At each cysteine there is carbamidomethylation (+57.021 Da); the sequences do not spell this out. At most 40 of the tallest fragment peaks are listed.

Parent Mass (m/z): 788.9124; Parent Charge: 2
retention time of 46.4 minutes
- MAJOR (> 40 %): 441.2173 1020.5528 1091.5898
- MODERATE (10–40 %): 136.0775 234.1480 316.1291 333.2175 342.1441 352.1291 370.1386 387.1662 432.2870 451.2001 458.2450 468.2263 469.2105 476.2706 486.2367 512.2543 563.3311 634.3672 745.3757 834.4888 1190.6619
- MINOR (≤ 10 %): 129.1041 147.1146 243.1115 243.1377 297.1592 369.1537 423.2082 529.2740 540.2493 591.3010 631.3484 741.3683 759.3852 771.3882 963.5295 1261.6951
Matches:
1. GSGNAVAGETVAMVVSK (confident, 99%)
Theoretical neutral mass: 1575.7927 Da
Bonds covered: 12 of 16
Protein: PTS glucose transporter subunit IIA (RAK27_14305, A0AAW9JSN9)
Location: 153-169
Protein's organism: Carnobacterium maltaromaticum
Neutral mass: 1575.810 Da
Order taken from the database: G1-N4, T10-V11
Identified fragments: 147.1146 -> y(1), 234.1480 -> y(2), 333.2175 -> y(3), 432.2870 -> y(4), 563.3311 -> y(5), 634.3672 -> y(6), 834.4888 -> y(8), 963.5295 -> y(9), 1020.5528 -> y(10), 1091.5898 -> y(11), 1190.6619 -> y(12), 1261.6951 -> y(13), 631.3484 -> y(13)(2+), 316.1291 -> b(4), 387.1662 -> b(5), 486.2367 -> b(6), 129.1041 -> y(1)-H2O, 369.1537 -> b(5)-H2O, 370.1386 -> b(5)-NH3, 468.2263 -> b(6)-H2O, 469.2105 -> b(6)-NH3, 540.2493 -> b(7)-NH3, 458.2450 -> a(6), 243.1115 -> internal GNA

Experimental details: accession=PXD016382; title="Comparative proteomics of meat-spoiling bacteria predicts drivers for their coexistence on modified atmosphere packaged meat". Recorded for this sample: material: bacterial cells; medium: meat simulation medium; time: exponential growth phase. Digestion of the proteins employed trypsin. Peptides were fragmented with HCD and the spectra were recorded on Q Exactive HF-X.